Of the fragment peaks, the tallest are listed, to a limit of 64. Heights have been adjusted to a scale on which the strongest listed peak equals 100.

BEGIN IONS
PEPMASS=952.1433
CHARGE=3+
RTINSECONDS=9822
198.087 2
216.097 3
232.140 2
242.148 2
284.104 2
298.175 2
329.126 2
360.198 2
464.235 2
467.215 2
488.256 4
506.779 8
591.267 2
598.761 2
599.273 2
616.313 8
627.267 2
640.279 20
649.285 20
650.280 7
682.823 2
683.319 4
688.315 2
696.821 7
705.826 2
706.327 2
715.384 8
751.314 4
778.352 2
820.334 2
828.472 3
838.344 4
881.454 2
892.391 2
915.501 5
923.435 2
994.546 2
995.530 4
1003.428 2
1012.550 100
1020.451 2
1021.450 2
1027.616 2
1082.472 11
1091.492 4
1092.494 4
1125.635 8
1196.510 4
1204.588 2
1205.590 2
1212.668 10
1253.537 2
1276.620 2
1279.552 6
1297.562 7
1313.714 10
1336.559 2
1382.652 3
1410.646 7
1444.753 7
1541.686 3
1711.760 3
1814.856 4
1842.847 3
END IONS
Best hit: RDAC[Carbamidomethyl]FTSLMNTLMTSLPSLVQQQGR
Reliability: 99%
PTMs: carbamidomethylation on C4 | Cleavages seen: 17 of 24 | Organism: Mus musculus | Observed mass: 2853.408 Da | Order not fixed by the main ion series: R1-T6, L8-M9, G24-R25
Ions assigned: 1012.550 is y9; 640.279 is b11-H2O(2+); 649.285 is b11(2+); 1082.472 is b9; 1212.668 is y11; 1313.714 is y12; 616.313 is y5; 715.384 is y6; 1125.635 is y10; 506.779 is y9(2+); 1444.753 is y13; 1297.562 is b11; 1410.646 is b12; 696.821 is b12-H2O(2+); 1279.552 is b11-H2O; 915.501 is y8; 995.530 is y9-NH3; 838.344 is b7; 1196.510 is b10; 1814.856 is a16; 488.256 is y4; 751.314 is b6; 1842.847 is b16; 828.472 is y7; 216.097 is internal-NT; 1382.652 is a12; 1541.686 is b13; 1711.760 is b15-H2O; 198.087 is internal-NT-H2O; 232.140 is y2; 360.198 is y3; 467.215 is b8-H2O(2+); 706.327 is b12(2+) 13C; 298.175 is internal-SLP; 994.546 is y9-H2O; 820.334 is b7-H2O; 598.761 is b10(2+); 705.826 is b12(2+)

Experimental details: The sample was taken from Mus musculus. The peptides come from proteins digested with trypsin. Measured on Q Exactive Plus (HCD).